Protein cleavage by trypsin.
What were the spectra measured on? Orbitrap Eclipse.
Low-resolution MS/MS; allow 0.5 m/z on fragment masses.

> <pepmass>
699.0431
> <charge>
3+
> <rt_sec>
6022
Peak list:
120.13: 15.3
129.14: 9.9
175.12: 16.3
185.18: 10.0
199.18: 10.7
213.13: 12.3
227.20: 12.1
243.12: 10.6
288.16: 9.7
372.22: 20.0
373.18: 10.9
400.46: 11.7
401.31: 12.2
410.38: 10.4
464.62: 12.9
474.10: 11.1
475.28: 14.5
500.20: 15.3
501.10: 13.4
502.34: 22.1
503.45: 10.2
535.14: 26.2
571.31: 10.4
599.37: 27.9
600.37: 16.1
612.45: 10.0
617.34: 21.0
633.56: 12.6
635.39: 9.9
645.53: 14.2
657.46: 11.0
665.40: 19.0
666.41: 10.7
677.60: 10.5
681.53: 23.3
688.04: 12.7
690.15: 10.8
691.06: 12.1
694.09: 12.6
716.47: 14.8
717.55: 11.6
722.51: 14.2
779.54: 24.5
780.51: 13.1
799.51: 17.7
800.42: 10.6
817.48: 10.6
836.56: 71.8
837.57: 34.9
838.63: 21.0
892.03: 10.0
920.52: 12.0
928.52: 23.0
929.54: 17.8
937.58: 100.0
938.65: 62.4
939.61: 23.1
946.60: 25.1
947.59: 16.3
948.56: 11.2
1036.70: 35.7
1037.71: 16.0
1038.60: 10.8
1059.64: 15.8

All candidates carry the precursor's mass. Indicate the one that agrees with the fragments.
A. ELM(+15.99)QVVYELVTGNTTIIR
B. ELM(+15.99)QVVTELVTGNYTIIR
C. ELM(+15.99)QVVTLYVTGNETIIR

ELM(+15.99)QVVTELVTGNYTIIR (B).

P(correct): 0.99
Fragment annotation: {"y1": 175.12, "b2": 243.12, "y2": 288.16, "b3-H2O": 372.22, "y3": 401.31, "y4": 502.34, "b5-H2O": 599.37, "b5": 617.34, "y5": 665.40, "y5 isotope": 666.41, "b6": 716.47, "y6": 779.54, "y6 isotope": 780.51, "b7-H2O": 799.51, "b7": 817.48, "y7": 836.56, "y7 isotope": 837.57, "y8-NH3": 920.52, "b8-H2O": 928.52, "y8": 937.58, "y8 isotope": 938.65, "b8": 946.60, "b8 isotope": 947.59, "y9": 1036.70, "y9 isotope": 1037.71, "b9": 1059.64}